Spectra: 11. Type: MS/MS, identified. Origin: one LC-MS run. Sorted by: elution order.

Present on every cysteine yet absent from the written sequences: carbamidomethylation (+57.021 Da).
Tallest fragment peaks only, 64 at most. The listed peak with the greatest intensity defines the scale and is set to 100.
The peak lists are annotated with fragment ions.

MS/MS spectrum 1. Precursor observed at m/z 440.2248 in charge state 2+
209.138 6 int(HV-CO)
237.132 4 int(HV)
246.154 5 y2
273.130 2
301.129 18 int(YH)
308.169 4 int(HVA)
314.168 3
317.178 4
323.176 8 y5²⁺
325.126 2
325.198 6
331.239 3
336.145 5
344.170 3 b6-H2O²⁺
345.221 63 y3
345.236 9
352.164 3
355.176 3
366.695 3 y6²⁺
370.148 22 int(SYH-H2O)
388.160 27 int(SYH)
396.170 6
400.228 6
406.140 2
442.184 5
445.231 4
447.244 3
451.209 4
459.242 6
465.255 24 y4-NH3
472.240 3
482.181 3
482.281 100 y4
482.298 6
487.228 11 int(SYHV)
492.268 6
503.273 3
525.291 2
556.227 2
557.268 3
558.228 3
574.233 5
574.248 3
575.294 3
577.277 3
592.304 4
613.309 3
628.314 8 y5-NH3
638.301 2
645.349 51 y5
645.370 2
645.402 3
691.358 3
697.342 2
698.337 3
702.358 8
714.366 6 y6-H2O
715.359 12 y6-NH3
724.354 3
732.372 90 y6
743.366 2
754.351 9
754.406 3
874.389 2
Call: FSYHVAR, probability 0.98

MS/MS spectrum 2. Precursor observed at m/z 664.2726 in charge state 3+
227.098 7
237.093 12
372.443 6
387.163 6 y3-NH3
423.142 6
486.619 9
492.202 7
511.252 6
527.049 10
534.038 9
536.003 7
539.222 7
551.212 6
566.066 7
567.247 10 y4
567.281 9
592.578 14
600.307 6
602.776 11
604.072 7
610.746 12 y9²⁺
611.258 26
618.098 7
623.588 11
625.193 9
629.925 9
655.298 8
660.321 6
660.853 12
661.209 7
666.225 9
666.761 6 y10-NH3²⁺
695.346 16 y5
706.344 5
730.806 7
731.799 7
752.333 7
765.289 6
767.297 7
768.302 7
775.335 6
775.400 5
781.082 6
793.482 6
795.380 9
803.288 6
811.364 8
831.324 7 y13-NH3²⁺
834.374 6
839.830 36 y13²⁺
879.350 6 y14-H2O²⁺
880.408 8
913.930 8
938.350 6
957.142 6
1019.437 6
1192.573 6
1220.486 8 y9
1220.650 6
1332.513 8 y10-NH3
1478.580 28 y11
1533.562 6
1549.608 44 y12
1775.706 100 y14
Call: SQPEAEESCYDKYNDR, probability 0.90

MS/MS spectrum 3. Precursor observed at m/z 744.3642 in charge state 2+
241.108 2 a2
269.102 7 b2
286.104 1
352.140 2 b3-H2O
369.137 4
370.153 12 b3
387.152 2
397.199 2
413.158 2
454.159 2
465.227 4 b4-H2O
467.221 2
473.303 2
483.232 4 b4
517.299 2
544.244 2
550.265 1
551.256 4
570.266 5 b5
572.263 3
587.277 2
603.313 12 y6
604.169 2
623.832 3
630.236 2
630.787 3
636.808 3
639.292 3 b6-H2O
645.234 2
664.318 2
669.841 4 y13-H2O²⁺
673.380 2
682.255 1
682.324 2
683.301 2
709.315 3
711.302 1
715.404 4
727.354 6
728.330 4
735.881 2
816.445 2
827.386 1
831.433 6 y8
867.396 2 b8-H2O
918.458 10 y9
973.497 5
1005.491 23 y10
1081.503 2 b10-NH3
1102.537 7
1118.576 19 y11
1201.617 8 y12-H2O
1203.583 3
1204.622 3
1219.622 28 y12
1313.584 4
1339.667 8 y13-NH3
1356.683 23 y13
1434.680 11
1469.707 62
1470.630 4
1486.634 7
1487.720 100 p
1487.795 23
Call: MHTLSSIDVNGGTR, probability 0.99

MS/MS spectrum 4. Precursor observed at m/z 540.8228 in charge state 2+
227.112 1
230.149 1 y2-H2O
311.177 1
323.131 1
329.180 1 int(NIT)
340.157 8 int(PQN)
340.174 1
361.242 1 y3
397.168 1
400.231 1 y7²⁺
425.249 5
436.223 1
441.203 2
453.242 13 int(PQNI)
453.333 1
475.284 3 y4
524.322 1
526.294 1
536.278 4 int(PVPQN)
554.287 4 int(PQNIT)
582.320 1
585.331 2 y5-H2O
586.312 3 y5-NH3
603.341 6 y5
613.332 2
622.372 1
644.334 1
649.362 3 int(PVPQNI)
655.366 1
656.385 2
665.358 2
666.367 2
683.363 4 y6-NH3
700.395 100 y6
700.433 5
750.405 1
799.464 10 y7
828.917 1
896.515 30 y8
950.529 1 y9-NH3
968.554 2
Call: IAPVPQNITK, probability 0.99

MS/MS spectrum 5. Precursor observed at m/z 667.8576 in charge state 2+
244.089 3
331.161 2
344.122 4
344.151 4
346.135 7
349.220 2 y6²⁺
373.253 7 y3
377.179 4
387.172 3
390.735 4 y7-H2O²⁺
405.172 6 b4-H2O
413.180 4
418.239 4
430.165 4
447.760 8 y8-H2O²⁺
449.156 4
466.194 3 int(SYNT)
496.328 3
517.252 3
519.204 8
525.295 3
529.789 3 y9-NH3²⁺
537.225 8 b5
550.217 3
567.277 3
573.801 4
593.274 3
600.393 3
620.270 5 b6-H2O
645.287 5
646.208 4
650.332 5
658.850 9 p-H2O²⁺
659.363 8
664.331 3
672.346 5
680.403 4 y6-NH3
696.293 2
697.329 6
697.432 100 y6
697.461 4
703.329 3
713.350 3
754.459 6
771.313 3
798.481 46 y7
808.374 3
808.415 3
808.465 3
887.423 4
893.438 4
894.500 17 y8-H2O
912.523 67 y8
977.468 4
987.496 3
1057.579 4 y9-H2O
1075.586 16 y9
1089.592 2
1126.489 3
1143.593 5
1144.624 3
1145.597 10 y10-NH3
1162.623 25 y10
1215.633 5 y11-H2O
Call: TASYNTPNLVVR, probability 0.99

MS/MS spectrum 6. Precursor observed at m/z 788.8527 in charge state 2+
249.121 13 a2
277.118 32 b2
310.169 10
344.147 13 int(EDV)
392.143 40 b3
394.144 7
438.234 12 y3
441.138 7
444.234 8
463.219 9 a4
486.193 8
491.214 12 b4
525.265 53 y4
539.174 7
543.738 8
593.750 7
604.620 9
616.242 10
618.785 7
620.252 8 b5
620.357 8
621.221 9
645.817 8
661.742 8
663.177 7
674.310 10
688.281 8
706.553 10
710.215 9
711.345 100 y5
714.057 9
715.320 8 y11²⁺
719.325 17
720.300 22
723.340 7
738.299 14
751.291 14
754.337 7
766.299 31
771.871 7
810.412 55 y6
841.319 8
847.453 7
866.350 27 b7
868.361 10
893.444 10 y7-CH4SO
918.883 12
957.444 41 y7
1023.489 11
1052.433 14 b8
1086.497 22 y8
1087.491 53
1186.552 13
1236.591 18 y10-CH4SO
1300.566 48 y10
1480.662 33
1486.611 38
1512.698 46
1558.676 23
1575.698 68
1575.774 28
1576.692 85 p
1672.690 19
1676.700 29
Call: FEDVEM(+15.99)VWSQYK, probability 0.99

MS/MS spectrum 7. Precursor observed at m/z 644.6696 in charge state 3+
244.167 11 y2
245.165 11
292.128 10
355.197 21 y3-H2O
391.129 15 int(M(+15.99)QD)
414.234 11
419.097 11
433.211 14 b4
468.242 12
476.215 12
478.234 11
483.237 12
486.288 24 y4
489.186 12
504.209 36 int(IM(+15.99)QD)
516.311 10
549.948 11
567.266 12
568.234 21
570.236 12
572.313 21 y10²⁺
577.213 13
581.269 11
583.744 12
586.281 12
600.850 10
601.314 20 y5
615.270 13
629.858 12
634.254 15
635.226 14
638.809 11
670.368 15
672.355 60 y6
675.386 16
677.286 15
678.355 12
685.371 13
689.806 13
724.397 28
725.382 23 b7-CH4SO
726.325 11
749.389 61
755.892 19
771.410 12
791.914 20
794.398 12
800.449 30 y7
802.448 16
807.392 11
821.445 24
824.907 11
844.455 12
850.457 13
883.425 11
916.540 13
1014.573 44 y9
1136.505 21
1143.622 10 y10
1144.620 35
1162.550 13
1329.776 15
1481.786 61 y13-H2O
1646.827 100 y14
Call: TAIM(+15.99)QDIETLKADLEPK, probability 0.99

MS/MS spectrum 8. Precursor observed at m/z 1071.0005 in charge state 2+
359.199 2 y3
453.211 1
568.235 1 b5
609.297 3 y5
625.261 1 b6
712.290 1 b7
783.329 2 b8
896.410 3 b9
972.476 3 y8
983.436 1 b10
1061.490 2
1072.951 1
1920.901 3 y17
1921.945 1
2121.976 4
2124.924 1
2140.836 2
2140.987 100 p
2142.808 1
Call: YGPYSGSALSWSYISYSPR, probability 0.90

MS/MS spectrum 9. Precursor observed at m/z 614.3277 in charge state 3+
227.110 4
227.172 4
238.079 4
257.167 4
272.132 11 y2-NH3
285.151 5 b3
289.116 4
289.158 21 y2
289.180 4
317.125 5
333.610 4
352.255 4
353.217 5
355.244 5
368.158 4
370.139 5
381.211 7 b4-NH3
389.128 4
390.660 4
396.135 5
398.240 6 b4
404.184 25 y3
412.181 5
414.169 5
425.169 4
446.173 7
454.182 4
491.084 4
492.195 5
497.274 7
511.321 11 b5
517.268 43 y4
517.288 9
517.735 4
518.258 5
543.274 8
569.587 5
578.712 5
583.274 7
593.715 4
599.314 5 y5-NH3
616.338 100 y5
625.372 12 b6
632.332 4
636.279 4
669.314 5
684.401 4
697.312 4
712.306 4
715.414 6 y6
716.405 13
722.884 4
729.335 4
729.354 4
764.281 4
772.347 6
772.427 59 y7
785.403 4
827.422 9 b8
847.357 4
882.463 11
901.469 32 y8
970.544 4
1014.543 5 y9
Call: GINILNSDLEGVVLDNR, probability 0.99

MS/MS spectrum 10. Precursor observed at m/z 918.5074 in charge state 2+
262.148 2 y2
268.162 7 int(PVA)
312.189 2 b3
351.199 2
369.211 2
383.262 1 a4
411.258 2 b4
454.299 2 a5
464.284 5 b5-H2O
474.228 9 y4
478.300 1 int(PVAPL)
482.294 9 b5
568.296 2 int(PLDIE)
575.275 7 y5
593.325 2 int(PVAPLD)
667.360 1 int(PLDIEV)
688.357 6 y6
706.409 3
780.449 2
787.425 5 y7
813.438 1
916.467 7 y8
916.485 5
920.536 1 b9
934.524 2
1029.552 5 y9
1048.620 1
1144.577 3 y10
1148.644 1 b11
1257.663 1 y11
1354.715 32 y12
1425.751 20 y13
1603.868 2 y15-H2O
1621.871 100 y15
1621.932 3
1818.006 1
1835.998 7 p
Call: TLPVAPLDIEVLTPDSR, probability 0.99

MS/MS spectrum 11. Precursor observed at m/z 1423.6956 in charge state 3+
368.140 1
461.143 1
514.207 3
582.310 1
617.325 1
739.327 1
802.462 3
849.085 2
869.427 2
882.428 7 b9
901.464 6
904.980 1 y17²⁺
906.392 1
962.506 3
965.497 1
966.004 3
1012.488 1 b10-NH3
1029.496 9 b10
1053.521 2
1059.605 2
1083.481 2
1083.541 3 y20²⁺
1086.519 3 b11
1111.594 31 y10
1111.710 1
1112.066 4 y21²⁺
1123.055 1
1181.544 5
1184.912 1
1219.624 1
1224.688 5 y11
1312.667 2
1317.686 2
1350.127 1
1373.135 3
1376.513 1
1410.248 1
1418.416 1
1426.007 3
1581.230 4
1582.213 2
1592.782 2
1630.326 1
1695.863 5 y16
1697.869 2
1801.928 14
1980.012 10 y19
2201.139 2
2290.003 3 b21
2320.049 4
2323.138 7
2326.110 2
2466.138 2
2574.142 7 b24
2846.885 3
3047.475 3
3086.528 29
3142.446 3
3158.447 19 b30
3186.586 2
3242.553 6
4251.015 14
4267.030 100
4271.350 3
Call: VNLPSADNAFGPSSECWITGWGNIGIDDALPGPETLQELK, probability 0.90

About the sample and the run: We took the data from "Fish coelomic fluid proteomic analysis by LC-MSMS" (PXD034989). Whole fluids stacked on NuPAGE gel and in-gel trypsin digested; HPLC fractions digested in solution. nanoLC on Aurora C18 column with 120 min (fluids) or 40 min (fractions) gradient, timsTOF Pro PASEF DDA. The protein sample was treated with trypsin for digestion. Instrument of acquisition: timsTOF Pro.